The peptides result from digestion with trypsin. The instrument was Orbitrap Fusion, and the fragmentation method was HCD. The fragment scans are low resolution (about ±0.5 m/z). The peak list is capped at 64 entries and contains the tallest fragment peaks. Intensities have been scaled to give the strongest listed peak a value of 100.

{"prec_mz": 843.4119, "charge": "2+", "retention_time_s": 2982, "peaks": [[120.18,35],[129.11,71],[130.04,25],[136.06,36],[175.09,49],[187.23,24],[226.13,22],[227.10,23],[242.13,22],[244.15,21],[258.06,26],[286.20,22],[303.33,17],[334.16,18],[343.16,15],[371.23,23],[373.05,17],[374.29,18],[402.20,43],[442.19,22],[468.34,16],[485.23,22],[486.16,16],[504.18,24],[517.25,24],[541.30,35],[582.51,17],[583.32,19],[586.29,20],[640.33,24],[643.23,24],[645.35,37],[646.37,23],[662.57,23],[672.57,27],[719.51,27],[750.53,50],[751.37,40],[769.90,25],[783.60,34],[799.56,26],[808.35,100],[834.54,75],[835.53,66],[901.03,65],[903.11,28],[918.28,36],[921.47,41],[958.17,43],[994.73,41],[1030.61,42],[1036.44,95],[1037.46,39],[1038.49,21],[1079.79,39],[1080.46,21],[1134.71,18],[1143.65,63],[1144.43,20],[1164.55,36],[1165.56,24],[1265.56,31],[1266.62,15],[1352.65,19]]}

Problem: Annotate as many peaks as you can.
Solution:
ion	m/z
y1	175.09
y3	402.20
y4	517.25
y5	645.35
y6	808.35
y7	921.47
y8	1036.44
y9	1164.55
y10	1265.56
y11	1352.65
y12++	750.53
b3	334.16
b5-H2O	504.18
prec-H2O++	834.54
F immonium	120.18
Y immonium	136.06
y8 13C	1037.46
y9 13C	1165.56
y10 13C	1266.62

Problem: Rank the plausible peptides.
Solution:
  ADFSTKDIYQDLNR (secure)

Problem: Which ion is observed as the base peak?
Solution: Identity of m/z 808.35: y6 - the last 6 residues (YQDLNR), charge 1+.

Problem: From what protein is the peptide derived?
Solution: DNA mismatch repair protein Msh2 (MSH2, P43246), residues 230 to 243.